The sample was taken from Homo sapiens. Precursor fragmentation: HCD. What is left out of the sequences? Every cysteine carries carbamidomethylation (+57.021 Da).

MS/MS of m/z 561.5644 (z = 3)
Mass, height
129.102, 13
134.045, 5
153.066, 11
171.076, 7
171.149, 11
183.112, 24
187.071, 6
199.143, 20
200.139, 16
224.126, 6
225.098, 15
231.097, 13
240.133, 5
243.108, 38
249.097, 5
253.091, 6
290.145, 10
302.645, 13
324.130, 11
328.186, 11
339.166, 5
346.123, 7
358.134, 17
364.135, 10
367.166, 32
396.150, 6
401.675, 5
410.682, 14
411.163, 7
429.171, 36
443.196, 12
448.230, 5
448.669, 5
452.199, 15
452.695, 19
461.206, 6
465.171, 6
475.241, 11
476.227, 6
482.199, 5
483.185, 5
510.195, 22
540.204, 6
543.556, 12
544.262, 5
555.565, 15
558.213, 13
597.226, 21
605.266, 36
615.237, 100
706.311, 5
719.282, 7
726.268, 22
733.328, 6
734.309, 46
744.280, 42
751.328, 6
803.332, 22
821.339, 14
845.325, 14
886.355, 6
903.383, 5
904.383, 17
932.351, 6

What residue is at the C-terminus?
That is serine (S).

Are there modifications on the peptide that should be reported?
The answer is no.

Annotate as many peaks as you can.
- y2, 243.108
- y3, 358.134
- y4, 429.171
- y5, 558.213
- y6, 615.237
- y7, 744.280
- y8, 845.325
- y9, 932.351
- b6, 751.328
- y2-18, 225.098
- y4-18, 411.163
- y5-18, 540.204
- y6-18, 597.226
- y7-18, 726.268
- y13-18^2, 719.282
- b3-17, 339.166
- b4-18, 475.241
- b4-17, 476.227
- b5-17, 605.266
- b5-18^2, 302.645
- b6-18, 733.328
- b6-17, 734.309
- b6-18^2, 367.166
- b7-17, 821.339
- b7-18^2, 410.682
- b8-18^2, 461.206
- a2, 200.139
- precursor-18^3, 555.565
- internal EG, 187.071
- internal TE, 231.097
- internal DH, 253.091
- internal ADH, 324.130
- internal EES, 346.123
- internal HEE, 396.150
- internal HEES, 483.185

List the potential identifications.
QVQHEESTEGEADHS - highly likely